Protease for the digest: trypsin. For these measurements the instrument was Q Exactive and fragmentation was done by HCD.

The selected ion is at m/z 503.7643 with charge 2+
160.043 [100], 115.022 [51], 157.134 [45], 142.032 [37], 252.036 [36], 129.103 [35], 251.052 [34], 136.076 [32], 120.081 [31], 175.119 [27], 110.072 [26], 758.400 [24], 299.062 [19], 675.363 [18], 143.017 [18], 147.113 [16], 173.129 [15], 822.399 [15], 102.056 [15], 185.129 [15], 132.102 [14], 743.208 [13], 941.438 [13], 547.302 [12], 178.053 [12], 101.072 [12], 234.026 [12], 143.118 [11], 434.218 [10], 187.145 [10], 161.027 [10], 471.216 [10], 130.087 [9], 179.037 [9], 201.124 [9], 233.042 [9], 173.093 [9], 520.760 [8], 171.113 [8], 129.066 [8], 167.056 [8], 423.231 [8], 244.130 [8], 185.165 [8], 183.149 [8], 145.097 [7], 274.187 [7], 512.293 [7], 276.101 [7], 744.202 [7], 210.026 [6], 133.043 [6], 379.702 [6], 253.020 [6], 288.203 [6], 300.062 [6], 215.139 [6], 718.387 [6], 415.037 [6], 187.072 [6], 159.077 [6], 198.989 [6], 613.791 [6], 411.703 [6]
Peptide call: AIM[+15.9949]QLC[+57.0215]VR (high)
Explained intensity: 21%
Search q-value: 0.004
Observed mass: 1005.514 Da
Order not shown by the fragments: A1-I2
Interpreted peaks:
* 157.134 = a2
* 175.119 = y1
* 758.400 = y6-CH4SO
* 675.363 = y5
* 822.399 = y6
* 185.129 = b2
* 547.302 = y4
* 101.072 = Imm-Q
* 434.218 = y3
* 274.187 = y2
* 133.043 = Imm-C(cam)
* 379.702 = y6-CH4SO²⁺
* 411.703 = y6²⁺